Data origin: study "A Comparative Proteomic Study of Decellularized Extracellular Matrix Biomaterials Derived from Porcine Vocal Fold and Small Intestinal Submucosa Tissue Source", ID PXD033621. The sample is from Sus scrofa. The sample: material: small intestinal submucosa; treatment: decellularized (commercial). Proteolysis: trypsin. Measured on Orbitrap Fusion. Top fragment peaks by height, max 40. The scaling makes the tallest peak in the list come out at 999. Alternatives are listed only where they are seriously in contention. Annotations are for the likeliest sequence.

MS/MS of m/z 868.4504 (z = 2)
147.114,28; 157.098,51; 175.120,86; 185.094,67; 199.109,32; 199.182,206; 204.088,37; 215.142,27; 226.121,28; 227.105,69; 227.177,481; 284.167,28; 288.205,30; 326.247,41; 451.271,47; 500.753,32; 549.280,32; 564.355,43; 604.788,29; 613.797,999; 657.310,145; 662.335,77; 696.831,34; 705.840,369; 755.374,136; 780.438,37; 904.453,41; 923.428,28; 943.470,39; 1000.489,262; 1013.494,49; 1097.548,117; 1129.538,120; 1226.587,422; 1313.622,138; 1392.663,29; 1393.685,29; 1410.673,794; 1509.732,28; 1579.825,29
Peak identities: internal-PS-CO at 157.098, y1 at 175.120, internal-PS at 185.094, internal-PE-CO at 199.109, a2 at 199.182, internal-PE at 227.105, b2 at 227.177, y2 at 288.205, b3 at 326.247, y3 at 451.271, y8²⁺ at 500.753, y4 at 564.355, y10-H2O²⁺ at 604.788, y10²⁺ at 613.797, y11²⁺ at 657.310, y12-H2O²⁺ at 696.831, y12²⁺ at 705.840, y13²⁺ at 755.374, y6 at 780.438, y7 at 943.470, y8 at 1000.489, y9 at 1129.538, y10 at 1226.587, y11 at 1313.622, y12-H2O at 1392.663, y12 at 1410.673, y13 at 1509.732
Best match: LLVPSPEGM[Dioxidation]SEIYLR (confidence 0.90)
Modified residues: dioxidation on M9
Formula: C77H126N18O25S
Precursor error: +0.0 ppm
Share of listed intensity explained: 90%
Bond coverage: 12 of 14
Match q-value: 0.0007
Order taken from the database: S10-E11